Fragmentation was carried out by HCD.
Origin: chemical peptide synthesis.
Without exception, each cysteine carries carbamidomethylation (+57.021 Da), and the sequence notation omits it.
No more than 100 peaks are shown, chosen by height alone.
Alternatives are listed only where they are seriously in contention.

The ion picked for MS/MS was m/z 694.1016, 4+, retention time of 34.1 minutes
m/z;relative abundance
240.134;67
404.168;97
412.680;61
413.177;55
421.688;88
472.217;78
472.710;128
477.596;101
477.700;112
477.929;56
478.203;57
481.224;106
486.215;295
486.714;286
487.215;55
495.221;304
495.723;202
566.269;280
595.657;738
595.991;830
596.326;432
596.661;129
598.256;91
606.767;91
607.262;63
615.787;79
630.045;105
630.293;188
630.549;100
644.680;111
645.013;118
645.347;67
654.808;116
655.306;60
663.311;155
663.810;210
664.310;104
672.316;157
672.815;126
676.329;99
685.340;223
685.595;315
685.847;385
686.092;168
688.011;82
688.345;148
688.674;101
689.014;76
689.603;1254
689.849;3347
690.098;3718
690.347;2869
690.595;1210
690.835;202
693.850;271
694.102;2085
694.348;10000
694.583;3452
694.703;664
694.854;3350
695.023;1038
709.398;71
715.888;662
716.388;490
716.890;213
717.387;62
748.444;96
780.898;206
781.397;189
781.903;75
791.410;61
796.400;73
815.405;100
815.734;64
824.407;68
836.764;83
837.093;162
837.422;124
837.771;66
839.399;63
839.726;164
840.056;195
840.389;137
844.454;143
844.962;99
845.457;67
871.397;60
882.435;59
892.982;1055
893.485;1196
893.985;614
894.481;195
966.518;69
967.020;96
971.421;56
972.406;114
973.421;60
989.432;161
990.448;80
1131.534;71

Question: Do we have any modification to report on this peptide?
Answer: No reportable modification.

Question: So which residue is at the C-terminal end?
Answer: K, lysine.

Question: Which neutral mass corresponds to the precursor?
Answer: It is 2772.377 Da, since (m/z − 1.00728) × 4 gives that value.

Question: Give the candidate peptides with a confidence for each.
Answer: QHHHQSSFPGSLPQETNLTLKVCK (confidence 99%)

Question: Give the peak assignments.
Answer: 690.098 [parent-NH3++++ isotope], 689.849 [parent-NH3++++], 690.347 [parent-NH3++++ 2nd isotope], 694.102 [parent++++], 689.603 [parent-H2O++++], 690.595 [parent-NH3++++ 3rd isotope], 893.485 [y16++ isotope], 892.982 [y16++], 595.991 [y16+++ isotope], 595.657 [y16+++], 715.888 [y12++], 893.985 [y16++ 2nd isotope], 716.388 [y12++ isotope], 596.326 [y16+++ 2nd isotope], 495.221 [b8++], 486.215 [b8-H2O++], 486.714 [b8-H2O++ isotope], 716.890 [y12++ 2nd isotope], 663.810 [b12-NH3++], 495.723 [b8++ isotope], 894.481 [y16++ 3rd isotope], 837.093 [y22+++ isotope], 989.432 [b8+], 672.316 [b12++], 663.311 [b12-H2O++], 844.454 [y15++], 596.661 [y16+++ 3rd isotope], 672.815 [b12++ isotope], 837.422 [y22+++ 2nd isotope], 645.013 [y17+++ isotope], 972.406 [b8-NH3+], 644.680 [y17+++], 664.310 [b12-NH3++ isotope], 477.596 [y12+++], 844.962 [y15++ isotope], 967.020 [y17++ isotope], 748.444 [y6+], 606.767 [b11-H2O++], 421.688 [b7++], 836.764 [y22+++], 966.518 [y17++], 845.457 [y15++ 2nd isotope], 645.347 [y17+++ 2nd isotope], 717.387 [y12++ 3rd isotope], 412.680 [b7-H2O++], 882.435 [y23+++], 477.929 [y12+++ isotope], 971.421 [b8-H2O+], 487.215 [b8-H2O++ 2nd isotope]

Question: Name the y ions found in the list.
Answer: y6, y12, y15, y16, y17, y22 and y23.

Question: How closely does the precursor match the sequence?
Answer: m/z (calc) = 694.1014; error = +0.3 ppm.

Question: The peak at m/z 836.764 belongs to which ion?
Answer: m/z 836.764: y22+++, the last 22 residues (HHQSSFPGSLPQETNLTLKVCK), charge 3+.